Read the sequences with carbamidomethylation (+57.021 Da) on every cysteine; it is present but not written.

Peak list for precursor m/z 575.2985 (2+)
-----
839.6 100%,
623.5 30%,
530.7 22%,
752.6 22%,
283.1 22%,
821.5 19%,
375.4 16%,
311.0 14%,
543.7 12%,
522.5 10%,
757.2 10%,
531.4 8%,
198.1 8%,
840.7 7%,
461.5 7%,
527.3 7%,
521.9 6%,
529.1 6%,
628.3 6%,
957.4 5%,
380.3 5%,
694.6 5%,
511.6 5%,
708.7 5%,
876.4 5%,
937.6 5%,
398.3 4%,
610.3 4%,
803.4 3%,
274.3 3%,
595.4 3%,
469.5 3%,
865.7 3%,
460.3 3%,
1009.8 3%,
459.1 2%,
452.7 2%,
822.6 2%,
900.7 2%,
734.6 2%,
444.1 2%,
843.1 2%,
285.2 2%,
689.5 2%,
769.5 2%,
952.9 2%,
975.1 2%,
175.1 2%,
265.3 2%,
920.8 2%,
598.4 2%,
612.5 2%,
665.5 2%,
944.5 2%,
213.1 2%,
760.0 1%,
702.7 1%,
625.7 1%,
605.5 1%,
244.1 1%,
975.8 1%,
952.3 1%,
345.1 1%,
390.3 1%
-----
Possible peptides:
  (+26.02)-GGGISETFTVR	90%
Mass error: -0.1 ppm; Matched intensity: 67%; Backbone bonds with an ion: 7 of 10; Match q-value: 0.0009; Protein match: Large ribosomal subunit protein bL19 (rplS, O31742); Taxon: Bacillus subtilis; Order not shown by the fragments: G1-G3, V10-R11
Fragment assignments:
-----
839.6 100% = y7,
623.5 30% = y5,
530.7 22% = none,
752.6 22% = y6,
283.1 22% = a4,
821.5 19% = y7-H2O,
375.4 16% = y3,
311.0 14% = b4,
543.7 12% = none,
522.5 10% = y4,
757.2 10% = b8-H2O,
531.4 8% = none,
198.1 8% = b3,
840.7 7% = y7 isotope,
461.5 7% = none,
527.3 7% = b6,
521.9 6% = none,
529.1 6% = none,
628.3 6% = b7,
957.4 5% = b10-H2O,
380.3 5% = b5-H2O,
694.6 5% = none,
511.6 5% = none,
708.7 5% = none,
876.4 5% = b9,
937.6 5% = none,
398.3 4% = b5,
610.3 4% = b7-H2O,
803.4 3% = none,
274.3 3% = y2,
595.4 3% = none,
469.5 3% = none,
865.7 3% = none,
460.3 3% = none,
1009.8 3% = none,
459.1 2% = none,
452.7 2% = none,
822.6 2% = none,
900.7 2% = none,
734.6 2% = none,
444.1 2% = none,
843.1 2% = none,
285.2 2% = none,
689.5 2% = none,
769.5 2% = none,
952.9 2% = none,
975.1 2% = none,
175.1 2% = none,
265.3 2% = none,
920.8 2% = none,
598.4 2% = none,
612.5 2% = none,
665.5 2% = none,
944.5 2% = none,
213.1 2% = none,
760.0 1% = none,
702.7 1% = none,
625.7 1% = none,
605.5 1% = none,
244.1 1% = none,
975.8 1% = none,
952.3 1% = none,
345.1 1% = none,
390.3 1% = none
-----

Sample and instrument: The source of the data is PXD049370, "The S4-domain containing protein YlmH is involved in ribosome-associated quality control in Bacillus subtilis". Derived from Bacillus subtilis subsp. subtilis str. 168. The sample: strain: 168; material: cells; medium: LB; extract: anti-FLAG affinity pull-down, in-gel tryptic digest. The peptides come from proteins digested with trypsin. Spectrometer: Q Exactive Plus. MS2 resolution: low (0.5 m/z tolerance).